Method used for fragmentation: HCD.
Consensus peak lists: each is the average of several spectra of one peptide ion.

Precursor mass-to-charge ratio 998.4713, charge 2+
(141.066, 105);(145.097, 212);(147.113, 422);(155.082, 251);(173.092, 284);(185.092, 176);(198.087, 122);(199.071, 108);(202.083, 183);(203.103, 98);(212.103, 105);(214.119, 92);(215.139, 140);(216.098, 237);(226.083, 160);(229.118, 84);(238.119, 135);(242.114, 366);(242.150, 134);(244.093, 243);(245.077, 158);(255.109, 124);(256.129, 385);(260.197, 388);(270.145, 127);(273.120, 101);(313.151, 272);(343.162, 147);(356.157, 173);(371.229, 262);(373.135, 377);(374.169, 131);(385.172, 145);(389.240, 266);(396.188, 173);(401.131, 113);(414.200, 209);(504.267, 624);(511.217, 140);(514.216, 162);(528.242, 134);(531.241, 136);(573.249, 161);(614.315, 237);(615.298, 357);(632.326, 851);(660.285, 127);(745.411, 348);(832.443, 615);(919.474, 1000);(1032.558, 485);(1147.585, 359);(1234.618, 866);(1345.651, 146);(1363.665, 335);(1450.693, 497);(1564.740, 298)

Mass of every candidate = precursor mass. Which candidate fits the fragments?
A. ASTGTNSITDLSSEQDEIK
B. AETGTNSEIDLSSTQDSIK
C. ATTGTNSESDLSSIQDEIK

Choice C, ATTGTNSESDLSSIQDEIK. Number of matched b and y ions: 5 for A, 2 for B and 15 for C.

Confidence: 99%
Assignments:
147.113,y1
260.197,y2
389.240,y3
504.267,y4
632.326,y5
745.411,y6
832.443,y7
919.474,y8
1032.558,y9
1147.585,y10
1234.618,y11
1363.665,y12
1450.693,y13
1564.740,y14
173.092,b2
371.229,y3-H2O
614.315,y5-H2O
1345.651,y12-H2O
155.082,b2-H2O
256.129,b3-H2O
313.151,b4-H2O
414.200,b5-H2O
528.242,b6-H2O
145.097,a2
185.092,internal TT-H2O
198.087,internal TN-H2O
202.083,internal NS
203.103,internal TT
216.098,internal TN
229.118,internal DL
242.150,internal IQ
244.093,internal QD
245.077,internal DE
255.109,internal GTN-H2O
273.120,internal GTN
373.135,internal QDE
374.169,internal TGTN